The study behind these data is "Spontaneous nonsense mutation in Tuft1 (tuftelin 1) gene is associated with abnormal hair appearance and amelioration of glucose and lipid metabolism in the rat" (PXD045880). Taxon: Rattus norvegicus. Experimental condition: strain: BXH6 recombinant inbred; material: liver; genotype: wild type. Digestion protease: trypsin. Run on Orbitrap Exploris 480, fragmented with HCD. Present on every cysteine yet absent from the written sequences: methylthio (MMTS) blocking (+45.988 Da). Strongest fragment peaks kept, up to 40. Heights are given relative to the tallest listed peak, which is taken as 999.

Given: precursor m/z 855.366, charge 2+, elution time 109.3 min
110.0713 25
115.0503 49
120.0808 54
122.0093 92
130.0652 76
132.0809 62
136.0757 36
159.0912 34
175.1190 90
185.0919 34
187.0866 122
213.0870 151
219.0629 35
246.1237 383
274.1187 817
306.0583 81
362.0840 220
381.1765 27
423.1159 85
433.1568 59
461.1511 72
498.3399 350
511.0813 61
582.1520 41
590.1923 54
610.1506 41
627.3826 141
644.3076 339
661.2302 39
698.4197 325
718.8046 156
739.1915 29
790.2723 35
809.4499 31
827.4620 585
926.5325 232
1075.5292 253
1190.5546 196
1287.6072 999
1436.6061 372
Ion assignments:
| m/z | ion |
|---|---|
| 175.1190 | y1 +R |
| 498.3399 | y4 +PII |
| 627.3826 | y5 +E |
| 698.4197 | y6 +A |
| 827.4620 | y7 +E |
| 926.5325 | y8 +V |
| 1075.5292 | y9 +C |
| 1190.5546 | y10 +D |
| 1287.6072 | y11 +P |
| 644.3076 | y11²⁺ |
| 1436.6061 | y12 +C |
| 718.8046 | y12²⁺ |
| 274.1187 | b2 +SW |
| 423.1159 | b3 +C |
| 809.4499 | y7-H2O |
| 246.1237 | a2 |
| 185.0919 | int PD-CO |
| 213.0870 | int PD |
| 362.0840 | int CPD |
| 461.1511 | int PDCV |
| 511.0813 | int CPDC |
| 590.1923 | int PDCVE |
| 661.2302 | int PDCVEA |
| 159.0912 | imm. W |
ID: SWCPDCVEAEPIIR (confident)
PTMs: only the fixed ones
Calculated monoisotopic mass: 1708.7081 Da
Bond coverage: 10 of 13
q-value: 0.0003
Precursor neutral mass: 1708.717 Da